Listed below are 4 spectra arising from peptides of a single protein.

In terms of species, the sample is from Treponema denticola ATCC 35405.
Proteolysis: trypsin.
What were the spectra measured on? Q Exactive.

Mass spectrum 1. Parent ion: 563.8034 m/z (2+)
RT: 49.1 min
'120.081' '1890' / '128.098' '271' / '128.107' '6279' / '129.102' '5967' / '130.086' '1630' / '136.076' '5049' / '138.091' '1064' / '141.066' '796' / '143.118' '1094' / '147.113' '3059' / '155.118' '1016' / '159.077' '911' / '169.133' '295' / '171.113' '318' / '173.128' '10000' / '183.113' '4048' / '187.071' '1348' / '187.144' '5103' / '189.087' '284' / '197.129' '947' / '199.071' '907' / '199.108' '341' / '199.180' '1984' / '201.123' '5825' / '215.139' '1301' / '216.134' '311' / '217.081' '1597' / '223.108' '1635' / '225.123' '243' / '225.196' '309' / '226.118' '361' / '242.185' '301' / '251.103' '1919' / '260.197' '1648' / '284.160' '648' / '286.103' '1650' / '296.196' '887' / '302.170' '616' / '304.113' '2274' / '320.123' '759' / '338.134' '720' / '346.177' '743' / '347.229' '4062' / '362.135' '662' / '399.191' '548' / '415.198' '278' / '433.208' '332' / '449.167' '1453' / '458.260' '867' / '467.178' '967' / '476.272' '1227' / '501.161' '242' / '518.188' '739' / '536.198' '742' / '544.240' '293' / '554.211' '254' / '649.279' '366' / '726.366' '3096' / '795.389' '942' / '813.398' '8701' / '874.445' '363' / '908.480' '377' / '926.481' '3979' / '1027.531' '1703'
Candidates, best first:
1. VTLSYSESLK (very strong, 99%)
Identified fragments:
a2	173.128
y7	813.398
y1-H2O	129.102
b2	201.123
internal TL-CO	187.144
imm. Y	136.076
y3	347.229
b2-H2O	183.113
y8	926.481
y6	726.366
y1	147.113
internal SES	304.113
internal SY	251.103
y9	1027.531
internal SES-H2O	286.103
y2	260.197
internal SY-CO	223.108
y1-NH3	130.086
internal SE	217.081
internal TL	215.139
y4	476.272
internal SYSE	467.178
internal TL-H2O	197.129
y7-H2O	795.389
internal SE-H2O	199.071
b3-H2O	296.196
y4-H2O	458.260
internal SYS-H2O	320.123
internal SYS	338.134
internal TLS-H2O	284.160
internal TLS	302.170
y8-H2O	908.480
y2-H2O	242.185
internal SE-CO	189.087

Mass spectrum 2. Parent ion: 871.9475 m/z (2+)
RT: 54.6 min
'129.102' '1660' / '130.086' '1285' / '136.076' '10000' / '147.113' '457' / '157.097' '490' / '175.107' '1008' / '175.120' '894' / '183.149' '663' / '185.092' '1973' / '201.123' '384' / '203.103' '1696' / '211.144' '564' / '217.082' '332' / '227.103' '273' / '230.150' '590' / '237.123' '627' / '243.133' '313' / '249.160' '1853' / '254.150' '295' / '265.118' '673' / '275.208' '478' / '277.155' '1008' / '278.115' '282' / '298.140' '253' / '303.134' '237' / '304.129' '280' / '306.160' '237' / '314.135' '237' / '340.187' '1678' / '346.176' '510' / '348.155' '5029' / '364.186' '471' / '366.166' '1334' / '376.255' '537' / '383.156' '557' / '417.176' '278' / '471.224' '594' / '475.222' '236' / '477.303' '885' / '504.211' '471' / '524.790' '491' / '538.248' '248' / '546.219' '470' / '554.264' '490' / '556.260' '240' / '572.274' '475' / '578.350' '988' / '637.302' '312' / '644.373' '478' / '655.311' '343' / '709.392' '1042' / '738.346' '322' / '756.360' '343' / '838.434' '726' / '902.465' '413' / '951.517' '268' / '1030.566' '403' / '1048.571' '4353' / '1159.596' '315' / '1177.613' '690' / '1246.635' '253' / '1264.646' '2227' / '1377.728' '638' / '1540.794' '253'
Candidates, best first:
1. TTYLSEPLEMTTTKK (very strong, 99%)
Identified fragments:
imm. Y	136.076
b3-H2O	348.155
y9	1048.571
y11	1264.646
b2-H2O	185.092
internal YL-CO	249.160
b2	203.103
internal EPL	340.187
y1-H2O	129.102
b3	366.166
y1-NH3	130.086
y6	709.392
internal YL	277.155
a2	175.107
y5	578.350
y4	477.303
y7	838.434
y10	1177.613
internal TY	265.118
internal PL-CO	183.149
y12	1377.728
internal TY-CO	237.123
internal PLEM	471.224
internal TK	230.150
internal PL	211.144
y3	376.255
internal YLS-H2O	346.176
y9^2	524.790
y2	275.208
internal PLEMT	572.274
internal YLS	364.186
y1	147.113
y9-H2O	1030.566
internal LS	201.123
internal SE	217.082
y10-H2O	1159.596
internal LE	243.133
internal EP	227.103
y8	951.517
y13	1540.794
y11-H2O	1246.635
internal SEP	314.135
internal LEMT	475.222

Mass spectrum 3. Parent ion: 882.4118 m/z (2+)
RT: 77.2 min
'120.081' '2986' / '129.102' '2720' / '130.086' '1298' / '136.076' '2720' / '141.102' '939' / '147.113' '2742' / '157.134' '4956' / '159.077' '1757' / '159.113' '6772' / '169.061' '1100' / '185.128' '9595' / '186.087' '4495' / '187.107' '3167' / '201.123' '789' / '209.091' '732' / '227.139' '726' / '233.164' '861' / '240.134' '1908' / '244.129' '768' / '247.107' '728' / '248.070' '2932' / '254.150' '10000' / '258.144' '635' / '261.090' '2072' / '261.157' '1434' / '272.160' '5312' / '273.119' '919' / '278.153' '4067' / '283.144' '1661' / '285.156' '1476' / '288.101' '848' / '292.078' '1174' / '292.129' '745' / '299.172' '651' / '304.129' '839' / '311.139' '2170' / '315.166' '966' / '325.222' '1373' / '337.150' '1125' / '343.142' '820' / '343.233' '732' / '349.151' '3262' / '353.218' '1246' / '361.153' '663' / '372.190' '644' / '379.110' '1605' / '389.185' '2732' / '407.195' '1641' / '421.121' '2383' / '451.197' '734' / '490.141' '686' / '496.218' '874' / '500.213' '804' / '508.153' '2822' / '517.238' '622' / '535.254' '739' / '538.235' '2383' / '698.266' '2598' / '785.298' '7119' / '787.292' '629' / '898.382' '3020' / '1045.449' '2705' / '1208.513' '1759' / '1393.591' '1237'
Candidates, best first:
1. IASVGQYFISC[Carbamidomethyl]MEMK (very strong, 99%)
Identified fragments:
b3-H2O	254.150
b2	185.128
y6	785.298
internal SV-CO	159.113
b3	272.160
a2	157.134
internal GQ	186.087
y2	278.153
internal GQY	349.151
internal SV	187.107
y7	898.382
imm. F	120.081
internal SC[Carbamidomethyl]	248.070
internal SC[Carbamidomethyl]ME	508.153
y1	147.113
y3-H2O	389.185
y1-H2O	129.102
imm. Y	136.076
y8	1045.449
y5	698.266
internal C[Carbamidomethyl]ME	421.121
y4	538.235
internal YF	311.139
internal ME	261.090
internal ASV-H2O	240.134
y9	1208.513
internal AS	159.077
internal YF-CO	283.144
y3	407.195
internal SC[Carbamidomethyl]M	379.110
internal VGQ	285.156
internal FI	261.157
y1-NH3	130.086
b4-H2O	353.218
y11	1393.591
internal C[Carbamidomethyl]M	292.078
internal ASVG	315.166
internal GQYF	496.218
internal FI-CO	233.164
internal ISC[Carbamidomethyl]-H2O	343.142
internal IS	201.123
internal SVG	244.129
internal QY	292.129
internal ISC[Carbamidomethyl]	361.153
internal SVGQ	372.190
internal ASV	258.144

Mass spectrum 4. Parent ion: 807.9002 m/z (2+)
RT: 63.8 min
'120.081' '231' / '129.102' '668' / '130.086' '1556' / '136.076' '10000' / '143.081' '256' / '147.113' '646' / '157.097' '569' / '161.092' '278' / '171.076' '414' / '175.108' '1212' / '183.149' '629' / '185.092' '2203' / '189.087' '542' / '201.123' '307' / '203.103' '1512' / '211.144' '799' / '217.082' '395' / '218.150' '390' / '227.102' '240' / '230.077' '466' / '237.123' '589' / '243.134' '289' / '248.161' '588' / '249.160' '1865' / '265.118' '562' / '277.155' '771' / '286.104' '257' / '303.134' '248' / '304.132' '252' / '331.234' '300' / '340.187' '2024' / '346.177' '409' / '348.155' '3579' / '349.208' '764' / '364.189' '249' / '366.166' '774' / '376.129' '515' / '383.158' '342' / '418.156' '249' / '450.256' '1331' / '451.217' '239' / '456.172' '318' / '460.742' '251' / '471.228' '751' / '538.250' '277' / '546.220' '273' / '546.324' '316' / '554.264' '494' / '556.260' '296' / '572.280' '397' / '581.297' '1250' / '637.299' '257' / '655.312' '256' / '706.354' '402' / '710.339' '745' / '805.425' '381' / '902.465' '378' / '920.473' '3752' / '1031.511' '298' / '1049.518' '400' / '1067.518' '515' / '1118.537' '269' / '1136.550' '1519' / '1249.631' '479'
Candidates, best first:
1. TTYLSEPLEMTTTK (very strong, 99%)
Identified fragments:
imm. Y	136.076
y8	920.473
b3-H2O	348.155
b2-H2O	185.092
internal EPL	340.187
internal YL-CO	249.160
y1-NH3	130.086
y10	1136.550
b2	203.103
y4	450.256
y5	581.297
a2	175.108
internal PL	211.144
b3	366.166
internal YL	277.155
y3	349.208
internal PLEM	471.228
y6	710.339
y1-H2O	129.102
y1	147.113
internal PL-CO	183.149
internal TY-CO	237.123
y2	248.161
internal TY	265.118
internal SE-CO	189.087
y11	1249.631
internal YLS-H2O	346.177
y9	1049.518
internal SE	217.082
y8-H2O	902.465
internal LS	201.123
y9-H2O	1031.511
internal LE	243.134
y10-H2O	1118.537
y8^2	460.742
internal YLS	364.189
internal EP	227.102

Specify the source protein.
Long-chain-fatty-acid--CoA ligase, putative (TDE_0942, Q73P57).

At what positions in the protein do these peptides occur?
VTLSYSESLK (52-61), IASVGQYFISCMEMK (386-400), TTYLSEPLEMTTTK (555-568), TTYLSEPLEMTTTKK (555-569).

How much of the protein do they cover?
The coverage comes to 40 of 575 residues, or 7%.